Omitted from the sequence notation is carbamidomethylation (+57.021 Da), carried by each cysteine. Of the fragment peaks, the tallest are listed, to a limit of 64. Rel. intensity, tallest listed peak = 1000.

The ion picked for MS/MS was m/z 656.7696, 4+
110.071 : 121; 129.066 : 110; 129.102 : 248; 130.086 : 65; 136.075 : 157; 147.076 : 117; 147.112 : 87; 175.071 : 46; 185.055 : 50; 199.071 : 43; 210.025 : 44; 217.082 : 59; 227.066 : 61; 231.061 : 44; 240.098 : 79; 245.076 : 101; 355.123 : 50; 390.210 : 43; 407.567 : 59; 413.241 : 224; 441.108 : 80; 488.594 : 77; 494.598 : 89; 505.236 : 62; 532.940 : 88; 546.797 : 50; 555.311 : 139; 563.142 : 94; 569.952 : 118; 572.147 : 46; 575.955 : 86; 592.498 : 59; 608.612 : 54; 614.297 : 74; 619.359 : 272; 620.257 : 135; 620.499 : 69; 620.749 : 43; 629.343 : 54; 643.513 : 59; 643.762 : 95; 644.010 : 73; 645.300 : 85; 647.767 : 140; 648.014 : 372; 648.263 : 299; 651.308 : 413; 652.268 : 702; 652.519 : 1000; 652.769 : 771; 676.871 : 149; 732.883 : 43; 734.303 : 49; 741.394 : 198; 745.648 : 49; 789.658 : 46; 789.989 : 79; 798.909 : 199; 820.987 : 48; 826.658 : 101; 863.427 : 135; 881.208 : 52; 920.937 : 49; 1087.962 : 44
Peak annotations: {"y1-H2O": 129.102, "y1-NH3": 130.086, "y1": 147.112, "ED-CO internal": 217.082, "ED-H2O internal": 227.066, "b2-H2O": 240.098, "ED internal": 245.076, "y11^3": 413.241, "y13^3": 494.598, "y14^3": 532.940, "y10-NH3^2": 546.797, "y10^2": 555.311, "y15^3": 575.955, "y20^4": 592.498, "y16^3": 614.297, "y11^2": 619.359, "precursor-H2O^4": 652.268, "precursor-NH3^4": 652.519, "precursor-NH3^4+i": 652.769, "y12^2": 676.871, "y13-NH3^2": 732.883, "y13^2": 741.394, "y20^3": 789.658, "y20^3+i": 789.989, "y14^2": 798.909, "b21^3": 826.658, "y15^2": 863.427, "b7-H2O": 881.208, "y16^2": 920.937}
First choice: EQDEDEDEDEDKPRPSRPSQGK, carrying a calcium ion in place of two protons (+37.947 Da) at an undetermined site 0.40

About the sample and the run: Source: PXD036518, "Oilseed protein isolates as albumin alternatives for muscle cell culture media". Sample conditions: organism: Glycine max; material: soybean protein isolate; extract: alkaline extraction, acid precipitation, soluble at pH 7.2, ultrafiltration 3 kDa. The proteins had been digested by trypsin. Fragmentation was carried out by HCD, with Orbitrap Exploris 480 as the instrument.